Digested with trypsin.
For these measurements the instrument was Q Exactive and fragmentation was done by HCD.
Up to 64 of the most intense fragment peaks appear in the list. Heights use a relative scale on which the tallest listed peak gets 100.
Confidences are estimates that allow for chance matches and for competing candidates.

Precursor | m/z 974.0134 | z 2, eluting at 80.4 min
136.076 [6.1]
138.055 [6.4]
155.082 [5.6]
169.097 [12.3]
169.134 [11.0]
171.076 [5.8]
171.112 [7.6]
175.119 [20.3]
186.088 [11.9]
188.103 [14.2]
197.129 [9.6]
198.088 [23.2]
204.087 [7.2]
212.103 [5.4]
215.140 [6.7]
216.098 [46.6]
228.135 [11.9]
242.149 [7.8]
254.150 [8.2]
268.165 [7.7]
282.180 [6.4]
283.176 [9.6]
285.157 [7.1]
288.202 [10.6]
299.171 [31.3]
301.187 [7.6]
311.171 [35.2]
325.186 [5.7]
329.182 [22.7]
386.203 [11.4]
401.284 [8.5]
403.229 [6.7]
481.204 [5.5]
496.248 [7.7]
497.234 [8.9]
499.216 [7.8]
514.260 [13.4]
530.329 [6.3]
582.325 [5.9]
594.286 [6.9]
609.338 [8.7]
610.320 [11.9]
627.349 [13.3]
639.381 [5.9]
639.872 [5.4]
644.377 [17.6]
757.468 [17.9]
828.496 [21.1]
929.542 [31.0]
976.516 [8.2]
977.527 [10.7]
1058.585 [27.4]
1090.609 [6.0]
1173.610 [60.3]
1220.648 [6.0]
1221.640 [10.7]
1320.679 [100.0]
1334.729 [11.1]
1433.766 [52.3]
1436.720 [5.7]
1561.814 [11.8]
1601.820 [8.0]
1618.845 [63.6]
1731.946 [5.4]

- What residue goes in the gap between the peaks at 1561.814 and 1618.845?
  The difference is 57.031, which corresponds to glycine (G), residue mass 57.021.

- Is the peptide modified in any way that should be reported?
  No modifications to list.

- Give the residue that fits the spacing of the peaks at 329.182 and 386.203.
  The residue matching the gap of 57.021 is glycine (G), residue mass 57.021.

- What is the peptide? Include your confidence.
  1. NTIGQLFDETALNELIR (confidence 0.99)

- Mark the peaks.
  [(171.11, "internal IG"), (175.12, "y1"), (186.09, "internal GQ"), (188.10, "a2"), (197.13, "internal TI-H2O"), (198.09, "b2-H2O"), (215.14, "internal TI"), (216.10, "b2"), (228.14, "internal LN"), (242.15, "internal QL"), (288.20, "y2"), (299.17, "internal IGQ"), (301.19, "a3"), (311.17, "b3-H2O"), (329.18, "b3"), (386.20, "b4"), (401.28, "y3"), (496.25, "b5-H2O"), (497.23, "b5-NH3"), (514.26, "b5"), (530.33, "y4"), (609.34, "b6-H2O"), (610.32, "b6-NH3"), (627.35, "b6"), (644.38, "y5"), (828.50, "y7"), (929.54, "y8"), (1058.59, "y9"), (1173.61, "y10"), (1320.68, "y11"), (1433.77, "y12"), (1561.81, "y13"), (1601.82, "y14-NH3"), (1618.85, "y14")]

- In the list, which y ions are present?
  y1, y2, y3, y4, y5, y7, y8, y9, y10, y11, y12, y13 and y14.